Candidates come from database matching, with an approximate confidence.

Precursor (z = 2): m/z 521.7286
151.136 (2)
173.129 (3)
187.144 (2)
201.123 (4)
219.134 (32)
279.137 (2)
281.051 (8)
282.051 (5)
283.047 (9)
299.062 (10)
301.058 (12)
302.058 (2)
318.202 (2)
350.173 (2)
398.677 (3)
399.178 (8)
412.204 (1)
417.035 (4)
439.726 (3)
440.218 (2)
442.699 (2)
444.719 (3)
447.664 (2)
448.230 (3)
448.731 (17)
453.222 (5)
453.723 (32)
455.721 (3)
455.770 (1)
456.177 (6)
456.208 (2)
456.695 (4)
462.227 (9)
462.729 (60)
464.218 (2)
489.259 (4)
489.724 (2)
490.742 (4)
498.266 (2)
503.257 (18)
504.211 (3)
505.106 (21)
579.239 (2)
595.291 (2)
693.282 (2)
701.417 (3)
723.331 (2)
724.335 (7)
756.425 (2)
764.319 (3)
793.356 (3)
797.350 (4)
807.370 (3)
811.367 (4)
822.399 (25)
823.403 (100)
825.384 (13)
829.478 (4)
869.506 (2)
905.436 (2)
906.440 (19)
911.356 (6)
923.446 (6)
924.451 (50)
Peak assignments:
279.137: y2
350.173: y3
464.218: y4
579.239: b5
693.282: b6
764.319: b7
911.356: b8
Candidates:
1. FQSDTNAM[Oxidation]L	90%
Mods: oxidation on M8
Molecular formula: C43H67N11O17S
Theoretical neutral mass: 1041.4437 Da
Mass error: -1.0 ppm
Cleavages seen: 4 of 8
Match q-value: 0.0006
Organism: Homo sapiens
Likely co-fragmented peptide: ILHDDEVTV, 2+, precursor 520.77. Ions: y2 219.134, y3 318.202, b6 723.331, b7 822.399, b8 923.446

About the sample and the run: The sample was sourced from Homo sapiens. Sample conditions: material: CD34-enriched hematopoietic progenitor cells from mobilized blood; clinical group: benign (no hematological malignancy); extract: HLA class I peptides (W6/32 immunoaffinity); method: nano-LC-MS/MS, Orbitrap Fusion Lumos, CID, positive. Digestion protocol: none (no protease). Fragment ions were generated by CID.